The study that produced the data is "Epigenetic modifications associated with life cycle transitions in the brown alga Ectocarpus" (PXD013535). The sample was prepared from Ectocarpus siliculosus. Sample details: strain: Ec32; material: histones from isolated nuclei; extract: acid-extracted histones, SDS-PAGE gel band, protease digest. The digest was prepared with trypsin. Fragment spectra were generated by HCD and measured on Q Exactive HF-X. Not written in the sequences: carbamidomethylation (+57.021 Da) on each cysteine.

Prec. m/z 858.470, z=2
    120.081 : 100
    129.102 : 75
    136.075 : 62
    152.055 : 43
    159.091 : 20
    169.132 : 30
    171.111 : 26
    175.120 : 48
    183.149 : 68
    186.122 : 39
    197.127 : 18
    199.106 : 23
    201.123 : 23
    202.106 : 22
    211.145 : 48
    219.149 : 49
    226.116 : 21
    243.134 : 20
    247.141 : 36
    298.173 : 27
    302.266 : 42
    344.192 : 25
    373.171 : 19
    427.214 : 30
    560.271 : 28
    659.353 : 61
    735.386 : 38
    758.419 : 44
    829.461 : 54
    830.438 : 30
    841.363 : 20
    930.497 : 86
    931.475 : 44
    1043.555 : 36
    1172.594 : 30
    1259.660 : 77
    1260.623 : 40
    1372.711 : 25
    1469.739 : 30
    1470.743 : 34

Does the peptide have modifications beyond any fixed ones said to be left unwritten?
Nope.

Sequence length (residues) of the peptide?
Its length is 16 residues.

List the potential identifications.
{"VFPLSELTAVVAQGER": "confident"}

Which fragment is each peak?
120.081: imm(F)
175.120: y1+
219.149: a2+
247.141: b2+
344.192: b3+
560.271: y5+
659.353: y6+
758.419: y7+
829.461: y8+
930.497: y9+
1259.660: y12+

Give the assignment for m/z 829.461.
That's y8+ at m/z 829.461, in other words the last 8 residues (AVVAQGER), charge 1+.

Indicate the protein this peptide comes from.
NB-ARC and TPR repeat-containig protein (Esi_0064_0062, D8LRB0), residues 84 to 99.